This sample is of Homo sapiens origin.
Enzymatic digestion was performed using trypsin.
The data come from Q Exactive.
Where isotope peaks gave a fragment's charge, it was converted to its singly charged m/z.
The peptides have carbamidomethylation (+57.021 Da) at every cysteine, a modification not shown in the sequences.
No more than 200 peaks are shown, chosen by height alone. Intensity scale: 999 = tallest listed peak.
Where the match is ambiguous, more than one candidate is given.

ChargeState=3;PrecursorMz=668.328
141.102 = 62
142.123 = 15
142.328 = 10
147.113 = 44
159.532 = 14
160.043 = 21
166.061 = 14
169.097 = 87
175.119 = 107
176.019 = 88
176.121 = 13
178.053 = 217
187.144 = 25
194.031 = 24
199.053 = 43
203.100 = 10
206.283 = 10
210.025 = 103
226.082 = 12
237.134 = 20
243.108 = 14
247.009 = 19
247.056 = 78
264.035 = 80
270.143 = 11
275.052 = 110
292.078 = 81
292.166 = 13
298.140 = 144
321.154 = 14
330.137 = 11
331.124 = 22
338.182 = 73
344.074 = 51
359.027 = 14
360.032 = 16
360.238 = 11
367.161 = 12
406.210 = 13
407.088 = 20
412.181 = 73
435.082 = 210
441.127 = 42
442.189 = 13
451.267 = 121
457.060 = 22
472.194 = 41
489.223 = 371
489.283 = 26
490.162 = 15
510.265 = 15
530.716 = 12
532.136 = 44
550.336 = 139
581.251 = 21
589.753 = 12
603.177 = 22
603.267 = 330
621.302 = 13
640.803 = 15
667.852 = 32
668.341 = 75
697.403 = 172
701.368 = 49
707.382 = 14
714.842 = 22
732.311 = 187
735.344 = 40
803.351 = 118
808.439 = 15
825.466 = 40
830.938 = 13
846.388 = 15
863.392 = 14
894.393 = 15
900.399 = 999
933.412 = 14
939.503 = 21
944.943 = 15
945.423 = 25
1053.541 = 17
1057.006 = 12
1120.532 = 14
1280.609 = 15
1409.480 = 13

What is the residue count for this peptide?
The peptide is 16 residues long.

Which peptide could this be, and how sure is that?
KYNSQNQSNNQFVLYR, 99%

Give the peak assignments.
y1 (175.119) | y2 (338.182) | y3 (451.267) | y4 (550.336) | y5 (697.403) | y6 (825.466) | y7 (939.503) | y8 (1053.541) | b2 (292.166) | b3 (406.210) | b5 (621.302) | b6 (735.344) | b7 (863.392) | y2-NH3 (321.154) | y6-NH3 (808.439) | b7-NH3 (846.388) | b8-NH3 (933.412) | b10-NH3^2 (581.251) | y1 isotope (176.121)

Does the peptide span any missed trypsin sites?
1 missed, following K1.

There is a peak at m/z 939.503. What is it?
That's y7 at m/z 939.503, in other words the last 7 residues (NQFVLYR), charge 1+.

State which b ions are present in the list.
b2, b3, b5, b6 and b7.